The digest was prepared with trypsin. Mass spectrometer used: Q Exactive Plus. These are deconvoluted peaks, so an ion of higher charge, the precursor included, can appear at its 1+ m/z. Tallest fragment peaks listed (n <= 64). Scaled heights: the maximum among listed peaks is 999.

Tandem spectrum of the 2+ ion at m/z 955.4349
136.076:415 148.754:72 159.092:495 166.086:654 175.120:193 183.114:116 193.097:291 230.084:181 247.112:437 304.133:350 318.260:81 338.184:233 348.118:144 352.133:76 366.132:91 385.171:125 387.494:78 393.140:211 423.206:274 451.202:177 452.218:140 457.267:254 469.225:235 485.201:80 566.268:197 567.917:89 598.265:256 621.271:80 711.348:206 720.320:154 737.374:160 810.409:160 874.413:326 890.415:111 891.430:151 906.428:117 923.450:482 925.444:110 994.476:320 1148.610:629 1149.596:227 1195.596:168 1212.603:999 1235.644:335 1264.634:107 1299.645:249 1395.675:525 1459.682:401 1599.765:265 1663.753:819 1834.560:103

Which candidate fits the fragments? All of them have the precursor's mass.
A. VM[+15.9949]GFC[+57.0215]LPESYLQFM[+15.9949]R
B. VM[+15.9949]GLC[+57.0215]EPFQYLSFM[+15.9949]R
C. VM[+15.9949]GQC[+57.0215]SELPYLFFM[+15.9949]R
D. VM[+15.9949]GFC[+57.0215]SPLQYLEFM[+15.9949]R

Answer: D
b and y ions with a match: 8 for A, 5 for B, 5 for C and 12 for D.

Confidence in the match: 99%
Assignments: 136.076 -> Imm-Y, 175.120 -> y1, 183.114 -> b2-64, 247.112 -> b2, 304.133 -> b3, 352.133 -> internal M[+15.9949]GF, 423.206 -> a4, 451.202 -> b4, 469.225 -> y3, 598.265 -> y4, 711.348 -> y5, 874.413 -> y6, 1148.610 -> y9-64, 1195.596 -> y9-17, 1212.603 -> y9, 1235.644 -> y10-64, 1299.645 -> y10, 1395.675 -> y11-64, 1459.682 -> y11, 1599.765 -> y13-64, 1663.753 -> y13